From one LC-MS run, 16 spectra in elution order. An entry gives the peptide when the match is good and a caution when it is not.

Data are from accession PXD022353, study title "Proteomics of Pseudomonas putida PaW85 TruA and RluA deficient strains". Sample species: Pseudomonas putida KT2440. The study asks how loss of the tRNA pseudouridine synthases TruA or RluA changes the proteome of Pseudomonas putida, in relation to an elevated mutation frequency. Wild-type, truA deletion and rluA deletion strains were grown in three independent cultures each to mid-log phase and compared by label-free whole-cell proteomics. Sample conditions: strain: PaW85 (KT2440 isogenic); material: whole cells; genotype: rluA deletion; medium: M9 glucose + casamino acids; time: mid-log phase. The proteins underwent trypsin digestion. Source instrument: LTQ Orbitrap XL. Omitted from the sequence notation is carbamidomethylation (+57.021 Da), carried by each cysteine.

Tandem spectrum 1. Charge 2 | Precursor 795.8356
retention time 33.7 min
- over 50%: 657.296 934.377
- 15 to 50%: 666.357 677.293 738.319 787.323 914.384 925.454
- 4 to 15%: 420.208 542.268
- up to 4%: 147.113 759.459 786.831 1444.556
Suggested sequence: DVGRNDPCPCGSEK
Estimated confidence: 90%
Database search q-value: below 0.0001 | Organism: Pseudomonas putida
Fragment ions:
147.113: y1
420.208: y4
542.268: b5
657.296: b6
677.293: y6
738.319: y13²⁺
786.831: p-H2O²⁺
787.323: p-NH3²⁺
914.384: b8
934.377: y8
1444.556: b13

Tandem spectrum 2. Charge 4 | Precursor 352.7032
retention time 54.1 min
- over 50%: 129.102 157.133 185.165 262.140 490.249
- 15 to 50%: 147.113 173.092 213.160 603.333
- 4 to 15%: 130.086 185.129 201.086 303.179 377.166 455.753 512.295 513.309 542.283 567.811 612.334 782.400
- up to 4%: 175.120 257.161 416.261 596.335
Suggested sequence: ALAEIKADGTYKK
Estimated confidence: 90%
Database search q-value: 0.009 | Organism: Pseudomonas putida
Fragment ions:
129.102: y1-H2O
130.086: y1-NH3
147.113: y1
157.133: a2
185.129: b2
455.753: y8²⁺
512.295: y9²⁺
567.811: y10-H2O²⁺
596.335: y5
603.333: y11-H2O²⁺
612.334: y11²⁺
782.400: y7

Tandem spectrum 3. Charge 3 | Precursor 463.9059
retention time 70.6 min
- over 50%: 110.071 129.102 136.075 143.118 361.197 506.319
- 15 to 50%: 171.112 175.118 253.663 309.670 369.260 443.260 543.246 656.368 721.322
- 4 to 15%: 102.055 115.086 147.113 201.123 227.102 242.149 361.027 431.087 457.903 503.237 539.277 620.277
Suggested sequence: RLVHYTGSDWR
Estimated confidence: 50%
Also possible: RIVHYTGSDWR (50%)
The sequence fits with Ile and with Leu.
Fragment ions (top candidate):
110.071: imm. H
136.075: imm. Y
175.118: y1
253.663: b4²⁺
361.197: y2
369.260: b3
457.903: p-H2O³⁺
506.319: b4
620.277: y5
721.322: y6
Another precursor seems to contribute: AVAAPEPVAAAPQAK, 3+, precursor 464.26. Ions: y1 147.113, b2 171.112, b3 242.149, y4 443.260, b6 539.277, y7 656.368

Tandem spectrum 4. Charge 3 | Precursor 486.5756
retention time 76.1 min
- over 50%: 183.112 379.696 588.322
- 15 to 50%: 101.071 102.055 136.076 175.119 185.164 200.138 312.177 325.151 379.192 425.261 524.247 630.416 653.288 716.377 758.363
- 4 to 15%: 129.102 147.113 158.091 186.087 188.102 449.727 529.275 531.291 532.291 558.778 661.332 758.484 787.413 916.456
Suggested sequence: QVNAEEAQYLHR
Estimated confidence: 99%
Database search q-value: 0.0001 | Organism: Pseudomonas putida
Fragment ions:
101.071: a1
102.055: imm. E
136.076: imm. Y
158.091: y1-NH3
175.119: y1
186.087: int(NA)
200.138: a2
312.177: y2
325.151: b3-NH3
425.261: y3
449.727: y7-H2O²⁺
524.247: b5-H2O
558.778: y9²⁺
588.322: y4
653.288: b6-H2O
716.377: y5
787.413: y6
916.456: y7

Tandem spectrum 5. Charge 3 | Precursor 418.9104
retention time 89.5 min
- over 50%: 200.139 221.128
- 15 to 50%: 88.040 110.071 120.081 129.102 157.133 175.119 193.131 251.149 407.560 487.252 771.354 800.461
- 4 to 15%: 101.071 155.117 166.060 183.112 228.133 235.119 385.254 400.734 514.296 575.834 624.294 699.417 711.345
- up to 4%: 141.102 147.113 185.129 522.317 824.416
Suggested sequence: NINLTIRPGEK
Estimated confidence: 90%
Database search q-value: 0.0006 | Organism: Pseudomonas putida
Fragment ions:
129.102: y1-H2O
147.113: y1
200.139: a2
228.133: b2
400.734: y7²⁺
514.296: y9²⁺
699.417: y6
800.461: y7

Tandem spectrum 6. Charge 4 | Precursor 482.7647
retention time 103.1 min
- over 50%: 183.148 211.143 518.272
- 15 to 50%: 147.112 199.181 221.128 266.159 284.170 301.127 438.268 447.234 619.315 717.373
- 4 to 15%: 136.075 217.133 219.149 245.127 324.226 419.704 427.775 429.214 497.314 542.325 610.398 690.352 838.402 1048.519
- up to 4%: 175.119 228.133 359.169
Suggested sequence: PIINSQVKPFNATAYHK
Estimated confidence: 99%
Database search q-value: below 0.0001 | Organism: Pseudomonas putida
Fragment ions:
136.075: imm. Y
147.112: y1
183.148: a2
211.143: b2
217.133: int(PF-CO)
228.133: int(IN)
245.127: int(PF)
266.159: y2-H2O
284.170: y2
301.127: int(YH)
324.226: b3
359.169: int(PFN)
438.268: b4
447.234: y3
518.272: y4
619.315: y5
690.352: y6
1048.519: y9

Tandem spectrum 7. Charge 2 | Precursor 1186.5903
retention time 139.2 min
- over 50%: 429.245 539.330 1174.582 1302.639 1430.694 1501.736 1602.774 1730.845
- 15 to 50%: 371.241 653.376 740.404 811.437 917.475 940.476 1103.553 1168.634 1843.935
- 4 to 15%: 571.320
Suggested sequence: VVDNTLQTAQQAYEASNPAPVR
Estimated confidence: 99%
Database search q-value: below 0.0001 | Organism: Pseudomonas putida
Fragment ions:
371.241: y3
539.330: y5
653.376: y6
740.404: y7
811.437: y8
940.476: y9
1103.553: y10
1174.582: y11
1302.639: y12
1430.694: y13
1501.736: y14
1602.774: y15
1730.845: y16
1843.935: y17

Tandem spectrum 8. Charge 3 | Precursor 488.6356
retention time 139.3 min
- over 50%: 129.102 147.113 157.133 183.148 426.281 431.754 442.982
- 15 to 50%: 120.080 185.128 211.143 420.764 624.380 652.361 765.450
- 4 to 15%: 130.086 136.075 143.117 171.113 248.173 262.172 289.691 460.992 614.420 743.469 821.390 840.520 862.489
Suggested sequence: GRLVPTPEAALLVK
Estimated confidence: 90%
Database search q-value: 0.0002 | Organism: Pseudomonas putida
Fragment ions:
129.102: y1-H2O
130.086: y1-NH3
147.113: y1
262.172: b5²⁺
420.764: y8²⁺
426.281: b4
614.420: y6
624.380: b6
743.469: y7
840.520: y8

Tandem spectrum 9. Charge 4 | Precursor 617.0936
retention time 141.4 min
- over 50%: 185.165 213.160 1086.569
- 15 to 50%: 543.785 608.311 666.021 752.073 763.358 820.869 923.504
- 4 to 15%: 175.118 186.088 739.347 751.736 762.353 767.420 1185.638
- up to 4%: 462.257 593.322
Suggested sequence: VIVSAPAKGADATVVYGVNHDILR
Estimated confidence: 90%
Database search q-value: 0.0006 | Organism: Pseudomonas putida
Fragment ions:
175.118: y1
185.165: a2
213.160: b2
462.257: y8²⁺
543.785: y9²⁺
593.322: y10²⁺
666.021: y19³⁺
751.736: y22³⁺
752.073: y22³⁺ M+1
767.420: y6
923.504: y8
1086.569: y9
1185.638: y10

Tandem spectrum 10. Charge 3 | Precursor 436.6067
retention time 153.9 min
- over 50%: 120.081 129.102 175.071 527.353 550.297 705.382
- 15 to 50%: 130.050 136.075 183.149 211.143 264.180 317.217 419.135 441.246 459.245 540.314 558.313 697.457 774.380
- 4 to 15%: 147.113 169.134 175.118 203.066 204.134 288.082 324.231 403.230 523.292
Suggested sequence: QIAQVAAVPLLGK
Estimated confidence: 99%
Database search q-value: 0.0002 | Organism: Pseudomonas putida
Fragment ions:
129.102: y1-H2O
147.113: y1
204.134: y2
264.180: y5²⁺
317.217: y3
441.246: b4
523.292: b5-NH3
527.353: y5
540.314: b5
697.457: y7

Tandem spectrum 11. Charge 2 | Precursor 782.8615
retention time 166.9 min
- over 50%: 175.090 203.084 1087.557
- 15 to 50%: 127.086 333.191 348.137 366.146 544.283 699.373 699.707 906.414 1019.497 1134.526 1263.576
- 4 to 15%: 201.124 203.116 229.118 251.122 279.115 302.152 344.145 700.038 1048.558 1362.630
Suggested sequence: AMVEDLSDEEIWK
Estimated confidence: 99%
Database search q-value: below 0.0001 | Organism: Pseudomonas putida
Fragment ions:
175.090: a2
201.124: int(LS)
203.084: b2
229.118: int(VE)
302.152: b3
333.191: y2
344.145: int(VED)
906.414: y7
1019.497: y8
1134.526: y9
1263.576: y10
1362.630: y11

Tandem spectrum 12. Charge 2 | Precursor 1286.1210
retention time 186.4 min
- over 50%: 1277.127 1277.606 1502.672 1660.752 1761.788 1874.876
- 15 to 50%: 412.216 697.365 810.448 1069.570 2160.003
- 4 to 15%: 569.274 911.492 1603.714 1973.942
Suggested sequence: KPADWVITGTPQSYEIYGCMVR
Estimated confidence: 90%
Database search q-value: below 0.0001 | Organism: Pseudomonas putida
Fragment ions:
412.216: b4
569.274: int(PADWV)
697.365: b6
810.448: b7
911.492: b8
1069.570: b10
1277.127: p-H2O²⁺
1277.606: p-NH3²⁺
1502.672: y12
1603.714: y13
1660.752: y14
1761.788: y15
1874.876: y16
1973.942: y17
2160.003: y18

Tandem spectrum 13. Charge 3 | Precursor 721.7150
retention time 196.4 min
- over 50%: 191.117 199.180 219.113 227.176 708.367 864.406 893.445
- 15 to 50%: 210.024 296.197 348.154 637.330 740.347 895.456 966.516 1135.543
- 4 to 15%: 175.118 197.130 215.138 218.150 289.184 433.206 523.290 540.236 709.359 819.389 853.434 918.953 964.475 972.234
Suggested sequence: IISIGSVVGAMGNAGQANYAAAK
Estimated confidence: 90%
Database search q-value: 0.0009 | Organism: Pseudomonas putida
Fragment ions:
199.180: a2
218.150: y2
227.176: b2
289.184: y3
296.197: b3-H2O
523.290: y5
637.330: y6
708.367: y7
819.389: y8-NH3
893.445: y9
964.475: y10
1135.543: y12

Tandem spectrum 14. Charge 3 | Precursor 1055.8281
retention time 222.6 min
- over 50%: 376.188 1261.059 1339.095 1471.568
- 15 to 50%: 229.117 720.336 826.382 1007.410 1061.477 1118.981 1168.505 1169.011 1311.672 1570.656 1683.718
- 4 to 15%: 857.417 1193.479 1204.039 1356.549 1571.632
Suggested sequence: DIFIGVNAVDYSGYPDCRPEFVEAFER
Estimated confidence: 90%
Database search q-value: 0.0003 | Organism: Pseudomonas putida
Fragment ions:
229.117: b2
376.188: b3
720.336: y11²⁺
826.382: y13²⁺
1061.477: y17²⁺
1118.981: y18²⁺
1168.505: y19²⁺
1169.011: y19²⁺ M+1
1204.039: y20²⁺
1261.059: y21²⁺
1339.095: y23²⁺

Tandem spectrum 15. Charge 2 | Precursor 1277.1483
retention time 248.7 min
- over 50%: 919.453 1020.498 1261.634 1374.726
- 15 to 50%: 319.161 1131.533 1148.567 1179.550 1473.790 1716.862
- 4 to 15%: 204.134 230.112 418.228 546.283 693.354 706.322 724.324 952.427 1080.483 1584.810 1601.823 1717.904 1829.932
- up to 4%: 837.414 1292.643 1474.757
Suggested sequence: FAFSEAALDQVILQTPEFQVDGK
Estimated confidence: 99%
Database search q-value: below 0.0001 | Organism: Pseudomonas putida
Fragment ions:
204.134: y2
230.112: int(QT)
319.161: y3
418.228: y4
546.283: y5
693.354: y6
706.322: b7-H2O
724.324: b7
837.414: b8
919.453: y8
952.427: b9
1020.498: y9
1080.483: b10
1131.533: y10-NH3
1148.567: y10
1179.550: b11
1261.634: y11
1292.643: b12
1374.726: y12
1473.790: y13
1584.810: y14-NH3
1601.823: y14
1716.862: y15
1829.932: y16

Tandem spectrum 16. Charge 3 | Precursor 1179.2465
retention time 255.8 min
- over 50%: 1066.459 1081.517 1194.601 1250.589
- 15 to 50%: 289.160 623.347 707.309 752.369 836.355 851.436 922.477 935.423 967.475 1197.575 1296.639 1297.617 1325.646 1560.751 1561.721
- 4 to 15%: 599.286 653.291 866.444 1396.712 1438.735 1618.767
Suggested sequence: SEHWIVVSGMAVVVNDTQELM[Oxidation]LNTNESTFIR
Estimated confidence: 65%
Also possible: SEHWIVVSGM[Oxidation]AVVVNDTQELMLNTNESTFIR (20%)
Same sequence; the site is what is uncertain.
Organism: Pseudomonas putida
Fragment ions (top candidate):
599.286: b11²⁺
623.347: y5
653.291: b5
752.369: b6
851.436: b7
866.444: y7
967.475: y8
1081.517: y9
1194.601: y10
1197.575: b11
1296.639: b12